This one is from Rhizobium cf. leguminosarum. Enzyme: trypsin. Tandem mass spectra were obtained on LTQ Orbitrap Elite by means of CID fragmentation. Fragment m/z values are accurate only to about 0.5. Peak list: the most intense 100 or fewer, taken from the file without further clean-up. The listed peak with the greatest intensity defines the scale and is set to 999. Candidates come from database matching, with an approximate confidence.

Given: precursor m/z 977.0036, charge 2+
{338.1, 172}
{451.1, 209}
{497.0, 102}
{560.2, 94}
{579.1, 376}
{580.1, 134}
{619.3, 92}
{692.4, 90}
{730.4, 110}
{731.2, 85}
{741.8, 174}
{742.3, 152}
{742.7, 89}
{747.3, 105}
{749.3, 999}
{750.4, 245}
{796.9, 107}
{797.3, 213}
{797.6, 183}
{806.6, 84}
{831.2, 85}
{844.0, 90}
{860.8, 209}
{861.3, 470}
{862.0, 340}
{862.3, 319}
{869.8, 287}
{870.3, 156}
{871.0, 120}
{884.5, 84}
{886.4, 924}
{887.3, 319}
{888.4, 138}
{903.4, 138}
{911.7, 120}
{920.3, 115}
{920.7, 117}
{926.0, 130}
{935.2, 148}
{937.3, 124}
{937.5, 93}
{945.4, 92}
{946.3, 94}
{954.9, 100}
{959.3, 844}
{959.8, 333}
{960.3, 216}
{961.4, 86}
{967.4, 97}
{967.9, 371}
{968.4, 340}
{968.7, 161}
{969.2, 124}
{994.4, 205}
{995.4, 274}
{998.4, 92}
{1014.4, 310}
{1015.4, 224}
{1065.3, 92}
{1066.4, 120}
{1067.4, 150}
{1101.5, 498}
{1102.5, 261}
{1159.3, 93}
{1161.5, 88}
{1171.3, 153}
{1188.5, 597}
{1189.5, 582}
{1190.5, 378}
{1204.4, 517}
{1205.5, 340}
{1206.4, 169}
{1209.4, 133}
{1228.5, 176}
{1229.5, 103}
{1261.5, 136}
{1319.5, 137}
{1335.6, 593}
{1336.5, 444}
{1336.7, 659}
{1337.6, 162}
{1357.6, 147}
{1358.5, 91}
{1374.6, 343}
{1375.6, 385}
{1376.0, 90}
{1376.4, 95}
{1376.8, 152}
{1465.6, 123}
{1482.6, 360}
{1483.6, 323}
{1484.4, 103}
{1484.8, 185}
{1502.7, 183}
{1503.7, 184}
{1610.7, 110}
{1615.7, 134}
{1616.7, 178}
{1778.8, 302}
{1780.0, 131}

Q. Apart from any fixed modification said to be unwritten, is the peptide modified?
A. None to report.

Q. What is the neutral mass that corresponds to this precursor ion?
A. The expression (m/z − 1.00728) × 2 evaluates to 1951.993 Da.

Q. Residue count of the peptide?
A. Its length is 16 residues.

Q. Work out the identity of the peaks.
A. y(6) (749.3), y(7) (886.4), y(10) (1188.5), y(11) (1335.6), b(10) (1204.4), y(9) (1101.5), y(11) M+1 (1336.5), y(4) (579.1), parent-H2O++ (967.9), y(12) (1482.6), b(12) (1374.6), b(10) M+1 (1205.5), y(12) M+1 (1483.6), y(7) M+1 (887.3), y(8) (1014.4), b(15) (1778.8), y(9) M+1 (1102.5), y(6) M+1 (750.4), y(8) M+1 (1015.4), y(3) (451.1), b(13) M+1 (1503.7), b(13) (1502.7), y(12)++ (741.8), y(2) (338.1), b(9) (1067.4), b(12)-NH3 (1357.6), b(11) (1261.5), b(14) (1615.7), y(4) M+1 (580.1), b(15) M+1 (1780.0), y(12)-NH3 (1465.6), y(15)++ (920.3), y(13) (1610.7), b(6)-H2O (747.3), b(12)-NH3 M+1 (1358.5), y(5) (692.4)

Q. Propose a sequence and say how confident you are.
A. LTQQFFSSQHGIQLYR
Conf.: 99%
Lower-ranked matches: none found

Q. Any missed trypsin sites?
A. Missed sites: 0.

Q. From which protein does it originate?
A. ATP phosphoribosyltransferase (hisG, A0A154IFZ0, Rhizobium leguminosarum), residues 141 to 156; it is shared, with other genes numbering 7.

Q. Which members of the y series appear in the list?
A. y2, y3, y4, y5, y6, y7, y8, y9, y10, y11, y12, y13 and y15.